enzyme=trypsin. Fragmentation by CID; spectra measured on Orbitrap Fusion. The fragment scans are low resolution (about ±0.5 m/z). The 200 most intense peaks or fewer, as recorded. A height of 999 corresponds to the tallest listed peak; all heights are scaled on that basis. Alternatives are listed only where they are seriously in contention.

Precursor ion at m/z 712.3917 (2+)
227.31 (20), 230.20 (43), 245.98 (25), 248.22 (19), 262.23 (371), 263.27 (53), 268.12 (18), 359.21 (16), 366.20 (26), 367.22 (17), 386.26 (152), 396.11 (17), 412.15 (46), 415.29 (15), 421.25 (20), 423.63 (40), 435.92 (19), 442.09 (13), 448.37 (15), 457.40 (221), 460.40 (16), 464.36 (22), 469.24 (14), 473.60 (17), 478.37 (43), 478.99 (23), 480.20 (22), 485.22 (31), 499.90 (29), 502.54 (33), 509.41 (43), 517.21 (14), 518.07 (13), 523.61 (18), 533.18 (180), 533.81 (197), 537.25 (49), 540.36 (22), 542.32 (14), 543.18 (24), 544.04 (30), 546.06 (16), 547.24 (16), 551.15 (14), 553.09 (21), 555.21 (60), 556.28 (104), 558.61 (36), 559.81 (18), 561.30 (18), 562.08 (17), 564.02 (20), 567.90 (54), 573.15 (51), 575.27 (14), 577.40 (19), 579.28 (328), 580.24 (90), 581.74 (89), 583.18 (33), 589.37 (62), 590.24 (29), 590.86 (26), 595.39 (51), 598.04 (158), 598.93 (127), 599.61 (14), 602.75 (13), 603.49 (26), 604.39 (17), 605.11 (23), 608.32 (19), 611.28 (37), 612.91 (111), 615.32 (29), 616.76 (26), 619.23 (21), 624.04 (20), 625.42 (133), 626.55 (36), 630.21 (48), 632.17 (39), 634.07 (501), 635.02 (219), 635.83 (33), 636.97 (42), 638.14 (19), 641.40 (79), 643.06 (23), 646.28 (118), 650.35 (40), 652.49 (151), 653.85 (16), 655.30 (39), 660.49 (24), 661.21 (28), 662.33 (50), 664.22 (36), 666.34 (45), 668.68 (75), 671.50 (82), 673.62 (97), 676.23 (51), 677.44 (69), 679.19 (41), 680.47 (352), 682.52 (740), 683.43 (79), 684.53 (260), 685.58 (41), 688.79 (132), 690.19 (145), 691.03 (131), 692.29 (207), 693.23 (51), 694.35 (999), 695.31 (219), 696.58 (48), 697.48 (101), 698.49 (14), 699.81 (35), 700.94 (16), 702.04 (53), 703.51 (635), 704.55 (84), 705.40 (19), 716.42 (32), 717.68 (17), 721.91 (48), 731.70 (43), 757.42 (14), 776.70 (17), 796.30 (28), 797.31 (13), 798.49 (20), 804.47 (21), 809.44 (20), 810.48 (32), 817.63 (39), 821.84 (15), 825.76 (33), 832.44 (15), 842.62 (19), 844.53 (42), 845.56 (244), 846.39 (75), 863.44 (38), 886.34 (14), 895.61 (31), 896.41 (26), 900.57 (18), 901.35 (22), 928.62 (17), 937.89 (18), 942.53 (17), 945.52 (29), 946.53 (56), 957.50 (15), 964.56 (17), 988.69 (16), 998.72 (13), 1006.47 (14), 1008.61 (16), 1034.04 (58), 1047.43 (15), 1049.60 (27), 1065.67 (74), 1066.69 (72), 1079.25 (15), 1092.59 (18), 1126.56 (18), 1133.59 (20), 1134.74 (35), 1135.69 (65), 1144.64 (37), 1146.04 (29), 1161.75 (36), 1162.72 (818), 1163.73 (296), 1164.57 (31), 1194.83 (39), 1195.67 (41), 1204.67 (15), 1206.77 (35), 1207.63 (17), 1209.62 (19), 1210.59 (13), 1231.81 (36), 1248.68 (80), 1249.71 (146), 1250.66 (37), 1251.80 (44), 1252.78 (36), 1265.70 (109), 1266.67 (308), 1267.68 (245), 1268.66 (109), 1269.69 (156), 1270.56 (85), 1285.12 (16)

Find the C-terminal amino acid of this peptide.
Arginine (R).

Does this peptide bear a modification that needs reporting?
Yes, it carries a TMT 6/10/11-plex tag on the N-terminus and a TMT 6/10/11-plex tag on K2.

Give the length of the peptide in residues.
Its length is 8 residues.

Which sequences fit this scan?
[TMT6plex]-EK[TMT6plex]ETSESR, probability 0.90

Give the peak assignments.
262.23 y2, 579.28 y5, 580.24 y5 13C, 625.42 b7 2+, 703.51 prec-H2O 2+, 716.42 b2, 817.63 a3, 845.56 b3, 846.39 b3 13C, 946.53 b4, 1065.67 y7, 1144.64 b6-H2O, 1162.72 b6, 1163.73 b6 13C, 1249.71 b7, 1250.66 b7 13C

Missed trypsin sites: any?
Yes, 1; the enzyme did not cut after K2.

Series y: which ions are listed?
y2, y5 and y7.

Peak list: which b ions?
b2, b3, b4, b6 and b7.